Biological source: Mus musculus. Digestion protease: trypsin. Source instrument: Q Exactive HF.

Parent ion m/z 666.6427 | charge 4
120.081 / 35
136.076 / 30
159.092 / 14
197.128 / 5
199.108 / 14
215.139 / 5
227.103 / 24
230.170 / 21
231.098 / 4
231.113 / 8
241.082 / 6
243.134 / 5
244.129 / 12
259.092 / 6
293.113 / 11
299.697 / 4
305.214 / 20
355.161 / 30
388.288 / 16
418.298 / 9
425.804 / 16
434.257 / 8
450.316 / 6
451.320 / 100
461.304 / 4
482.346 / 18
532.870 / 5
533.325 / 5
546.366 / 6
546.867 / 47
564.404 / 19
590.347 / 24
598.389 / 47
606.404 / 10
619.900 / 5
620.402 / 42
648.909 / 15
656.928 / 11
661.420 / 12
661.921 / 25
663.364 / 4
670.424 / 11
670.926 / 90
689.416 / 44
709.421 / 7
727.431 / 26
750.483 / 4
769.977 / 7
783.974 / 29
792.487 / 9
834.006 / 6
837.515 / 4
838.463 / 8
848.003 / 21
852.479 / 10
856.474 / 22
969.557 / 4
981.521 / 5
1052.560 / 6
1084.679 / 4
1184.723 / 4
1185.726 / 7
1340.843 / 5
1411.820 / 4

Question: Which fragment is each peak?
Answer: 451.320 (y_1 +K[TMTpro]), 598.389 (y_2 +F), 299.697 (y_2(2+)), 727.431 (y_3 +E), 856.474 (y_4 +E), 969.557 (y_5 +I), 418.298 (b_1 +[TMTpro]-I), 425.804 (b_2(2+) +K[TMTpro]), 482.346 (b_3(2+) +I), 546.867 (b_4(2+) +E), 620.402 (b_5(2+) +F), 1340.843 (b_6 +T), 670.926 (b_6(2+)), 783.974 (b_8(2+) +PE), 848.003 (b_9(2+) +Q), 709.421 (y_3-H2O), 838.463 (y_4-H2O), 661.921 (b_6-H2O(2+)), 199.108 (internal TP), 215.139 (internal IE-CO), 227.103 (internal PE), 231.098 (internal EE-CO), 241.082 (internal EE-H2O), 243.134 (internal IE), 259.092 (internal EE), 355.161 (internal PEQ), 120.081 (Imm-F), 305.214 (cleaved tag)

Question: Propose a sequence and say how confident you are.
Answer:
  [TMTpro]-IK[TMTpro]IEFTPEQIEEFK[TMTpro]	firm

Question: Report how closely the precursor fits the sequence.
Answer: Since the calculated m/z is 666.6424, the error works out to +0.5 ppm.

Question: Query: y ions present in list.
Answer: y1, y2, y3, y4 and y5.

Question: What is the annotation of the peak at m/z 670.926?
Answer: m/z 670.926 is identified as b_6(2+), representing the first 6 residues (IKIEFT), charge 2+.